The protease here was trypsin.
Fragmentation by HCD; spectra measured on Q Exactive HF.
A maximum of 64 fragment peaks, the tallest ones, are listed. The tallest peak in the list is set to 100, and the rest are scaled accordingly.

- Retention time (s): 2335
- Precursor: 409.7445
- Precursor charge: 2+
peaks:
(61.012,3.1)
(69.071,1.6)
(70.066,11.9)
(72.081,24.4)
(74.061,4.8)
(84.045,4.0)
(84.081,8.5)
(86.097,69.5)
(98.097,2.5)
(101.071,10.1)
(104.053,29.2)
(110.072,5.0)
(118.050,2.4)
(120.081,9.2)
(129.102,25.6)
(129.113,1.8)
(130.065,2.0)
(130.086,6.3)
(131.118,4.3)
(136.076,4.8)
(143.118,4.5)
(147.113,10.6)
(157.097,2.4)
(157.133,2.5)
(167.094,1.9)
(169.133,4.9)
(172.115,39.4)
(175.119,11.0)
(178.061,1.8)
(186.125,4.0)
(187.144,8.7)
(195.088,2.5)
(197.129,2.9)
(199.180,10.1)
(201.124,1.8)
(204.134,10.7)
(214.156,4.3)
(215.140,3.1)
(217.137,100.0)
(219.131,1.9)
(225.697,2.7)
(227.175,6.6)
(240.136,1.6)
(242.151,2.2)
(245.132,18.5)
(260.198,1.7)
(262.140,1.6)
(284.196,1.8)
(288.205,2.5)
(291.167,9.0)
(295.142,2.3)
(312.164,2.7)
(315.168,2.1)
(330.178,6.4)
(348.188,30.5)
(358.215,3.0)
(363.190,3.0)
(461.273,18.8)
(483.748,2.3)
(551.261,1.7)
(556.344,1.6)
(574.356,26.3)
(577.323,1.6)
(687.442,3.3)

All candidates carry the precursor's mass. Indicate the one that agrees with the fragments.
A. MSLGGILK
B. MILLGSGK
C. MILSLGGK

The answer is B.

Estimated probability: 99%
Matched peaks: imm K-NH3 84.081 | imm L/I 86.097 | imm M 104.053 | y1-H2O 129.102 | y1-NH3 130.086 | y1 147.113 | y2-H2O 186.125 | internal IL-CO 199.180 | y2 204.134 | a2 217.137 | internal IL 227.175 | b2 245.132 | internal LLG 284.196 | y3 291.167 | internal LGSG 315.168 | y4-H2O 330.178 | y4 348.188 | b3 358.215 | y5 461.273 | y6-H2O 556.344 | y6 574.356 | y7 687.442